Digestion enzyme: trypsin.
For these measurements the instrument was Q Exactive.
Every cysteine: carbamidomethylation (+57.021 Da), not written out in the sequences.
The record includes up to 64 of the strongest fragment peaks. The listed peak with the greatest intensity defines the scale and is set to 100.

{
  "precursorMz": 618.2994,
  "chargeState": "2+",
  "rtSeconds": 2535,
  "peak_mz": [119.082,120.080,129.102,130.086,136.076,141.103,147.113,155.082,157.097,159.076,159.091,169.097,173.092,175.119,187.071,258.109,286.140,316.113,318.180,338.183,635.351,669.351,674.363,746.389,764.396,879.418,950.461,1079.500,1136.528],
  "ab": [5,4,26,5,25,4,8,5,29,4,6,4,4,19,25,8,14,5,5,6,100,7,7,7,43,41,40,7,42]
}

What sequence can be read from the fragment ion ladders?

The precursor at m/z 618.2994, charge 2+, has a neutral mass of 1234.584 Da.

y ladder, read from the C-terminal end, beginning with water plus a proton (19.018):
y1 175.119: +156.101 = R
y2 338.183: +163.064 = Y
y? 635.351: +297.168 = a gap, left open
y? 764.396: +129.045 = E
y? 879.418: +115.022 = D
y? 950.461: +71.043 = A
y? 1079.500: +129.039 = E
y? 1136.528: +57.028 = G
Beyond the last y ion, up to the whole peptide (MH+): 99.06 = V

b series, N-terminal end first, starting from the mass of a proton (1.007):
b? 157.097: +156.090 = tentatively R, or G + V, order unknown
b? 286.140: +129.043 = E

Together the steps give VGEADE[gap 297.168]YR, with each open stretch written as its mass.

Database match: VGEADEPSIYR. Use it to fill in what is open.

297.168 = PSI (calculated 297.169)
Its calculated mass is 1234.583 Da, and the precursor gives 1234.584.

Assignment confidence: 99%
What each peak is: 175.119: y1, 338.183: y2, 635.351: y5, 318.180: y5²⁺, 764.396: y6, 879.418: y7, 950.461: y8, 1079.500: y9, 1136.528: y10, 157.097: b2, 286.140: b3, 746.389: y6-H2O, 129.102: a2, 159.076: internal GE-CO, 187.071: internal GE, 258.109: internal GEA, 316.113: internal EAD, 136.076: Imm-Y